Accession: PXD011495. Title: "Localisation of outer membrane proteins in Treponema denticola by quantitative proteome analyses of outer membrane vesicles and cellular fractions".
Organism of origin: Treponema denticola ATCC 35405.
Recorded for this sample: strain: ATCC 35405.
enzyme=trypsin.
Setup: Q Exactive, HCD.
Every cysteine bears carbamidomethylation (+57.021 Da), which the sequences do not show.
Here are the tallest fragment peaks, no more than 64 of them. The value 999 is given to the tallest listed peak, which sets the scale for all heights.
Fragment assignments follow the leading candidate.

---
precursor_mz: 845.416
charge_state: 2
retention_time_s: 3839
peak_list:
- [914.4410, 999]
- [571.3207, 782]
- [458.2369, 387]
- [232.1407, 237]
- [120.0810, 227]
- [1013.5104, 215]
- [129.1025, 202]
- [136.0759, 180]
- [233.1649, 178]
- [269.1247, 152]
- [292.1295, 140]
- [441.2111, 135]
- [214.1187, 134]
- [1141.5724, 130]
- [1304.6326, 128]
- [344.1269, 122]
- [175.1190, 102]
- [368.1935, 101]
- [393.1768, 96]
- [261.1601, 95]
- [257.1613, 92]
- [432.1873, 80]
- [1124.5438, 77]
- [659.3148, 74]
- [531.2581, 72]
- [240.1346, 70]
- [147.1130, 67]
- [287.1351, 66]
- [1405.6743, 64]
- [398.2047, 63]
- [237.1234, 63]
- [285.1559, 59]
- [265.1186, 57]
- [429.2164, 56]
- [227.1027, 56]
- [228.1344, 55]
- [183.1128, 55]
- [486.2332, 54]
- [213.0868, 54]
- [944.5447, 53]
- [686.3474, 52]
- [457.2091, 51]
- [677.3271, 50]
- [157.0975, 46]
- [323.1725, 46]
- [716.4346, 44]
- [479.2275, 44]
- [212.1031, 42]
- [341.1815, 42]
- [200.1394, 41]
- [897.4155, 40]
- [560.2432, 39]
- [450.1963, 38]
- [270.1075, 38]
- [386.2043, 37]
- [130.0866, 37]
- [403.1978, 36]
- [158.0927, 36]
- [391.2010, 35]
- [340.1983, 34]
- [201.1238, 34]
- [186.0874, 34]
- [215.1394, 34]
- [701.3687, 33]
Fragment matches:
175.1190  y(1) +R
232.1407  y(2) +G
458.2369  y(4) +PE
571.3207  y(5) +I
686.3474  y(6) +D
914.4410  y(8) +PM
1013.5104  y(9) +V
1141.5724  y(10) +Q
1304.6326  y(11) +Y
1405.6743  y(12) +T
157.0975  b(2) +VG
214.1187  b(3) +G
285.1559  b(4) +A
386.2043  b(5) +T
677.3271  b(7) +YQ
158.0927  y(1)-NH3
441.2111  y(4)-NH3
897.4155  y(8)-NH3
1124.5438  y(10)-NH3
368.1935  b(5)-H2O
531.2581  b(6)-H2O
659.3148  b(7)-H2O
129.1025  a(2)
257.1613  a(4)
186.0874  GGA internal
200.1394  QV-CO internal
227.1027  PE internal
228.1344  QV internal
237.1234  TY-CO internal
265.1186  TY internal
287.1351  GGAT internal
292.1295  YQ internal
344.1269  PMD internal
391.2010  YQV internal
393.1768  TYQ internal
457.2091  PMDI internal
136.0759  Imm-Y
Shortlist:
1. VGGATYQVPMDIPEGR (confidence 0.99)
PTMs: none
Matched intensity: 75%
Bonds covered: 12 of 15
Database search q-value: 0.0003
Source protein: Small ribosomal subunit protein uS7 (rpsG, Q73NV4)
Precursor neutral mass: 1688.817 Da
Order not fixed by the main ion series: V1-G2, P9-M10, P13-E14